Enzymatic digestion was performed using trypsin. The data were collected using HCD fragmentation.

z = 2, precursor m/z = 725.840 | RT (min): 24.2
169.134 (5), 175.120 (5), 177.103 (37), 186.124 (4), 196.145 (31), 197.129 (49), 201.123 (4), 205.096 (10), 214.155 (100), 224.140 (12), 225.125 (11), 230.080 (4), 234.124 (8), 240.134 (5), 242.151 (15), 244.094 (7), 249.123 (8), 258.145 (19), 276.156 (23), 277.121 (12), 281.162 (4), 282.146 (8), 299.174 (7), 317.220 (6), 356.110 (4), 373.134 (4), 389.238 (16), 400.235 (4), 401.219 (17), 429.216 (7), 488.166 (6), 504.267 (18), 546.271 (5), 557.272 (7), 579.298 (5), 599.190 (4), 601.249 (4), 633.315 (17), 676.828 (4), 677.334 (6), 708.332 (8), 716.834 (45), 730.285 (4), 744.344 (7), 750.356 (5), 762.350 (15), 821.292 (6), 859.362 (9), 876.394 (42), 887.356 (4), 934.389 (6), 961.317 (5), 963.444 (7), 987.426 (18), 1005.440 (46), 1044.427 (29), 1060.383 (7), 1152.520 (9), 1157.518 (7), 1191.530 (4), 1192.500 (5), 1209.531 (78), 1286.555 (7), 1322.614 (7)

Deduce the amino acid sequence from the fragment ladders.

A neutral mass of 1449.665 Da follows from the precursor at m/z 725.840 with charge 2+.

y ladder as read from the C-terminus, with water plus a proton (19.018) as the base:
y2 276.156: +257.138 = a gap, perhaps E + K, or R + T
y3 389.238: +113.082 = L/I
y4 504.267: +115.029 = D
y5 633.315: +129.048 = E
y6 762.350: +129.035 = E
y7 876.394: +114.044 = N
y8 1005.440: +129.046 = E
y9 1152.520: +147.080 = F
y10 1209.531: +57.011 = G
y11 1322.614: +113.083 = L/I
From the last y ion to the whole peptide (MH+): 128.06 = Q

b ladder from the N-terminus, baseline proton = 1.007:
b2 242.151: +241.144 = a gap, perhaps L/I + Q
b3 299.174: +57.023 = G

These singly charged ions give only part of the sequence: QLGFENEEDL<257.138>. L is written for L/I.

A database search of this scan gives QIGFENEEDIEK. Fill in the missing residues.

Gap 257.138 -> EK (257.138)
Its calculated mass is 1449.662 Da, and the precursor gives 1449.665.

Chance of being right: 0.99
Peak identities: 177.10 = internal GF-CO; 205.10 = internal GF; 214.16 = a2; 224.14 = b2-H2O; 225.13 = b2-NH3; 242.15 = b2; 244.09 = internal EN; 249.12 = internal FE-CO; 258.15 = y2-H2O; 276.16 = y2; 277.12 = internal FE; 281.16 = b3-H2O; 282.15 = b3-NH3; 299.17 = b3; 373.13 = internal ENE; 389.24 = y3; 429.22 = b4-NH3; 488.17 = internal NEED; 504.27 = y4; 557.27 = b5-H2O; 633.32 = y5; 716.83 = p-H2O++; 744.34 = y6-H2O; 762.35 = y6; 859.36 = y7-NH3; 876.39 = y7; 987.43 = y8-H2O; 1005.44 = y8; 1044.43 = b9-H2O; 1152.52 = y9; 1157.52 = b10-H2O; 1191.53 = y10-H2O; 1192.50 = y10-NH3; 1209.53 = y10; 1286.56 = b11-H2O; 1322.61 = y11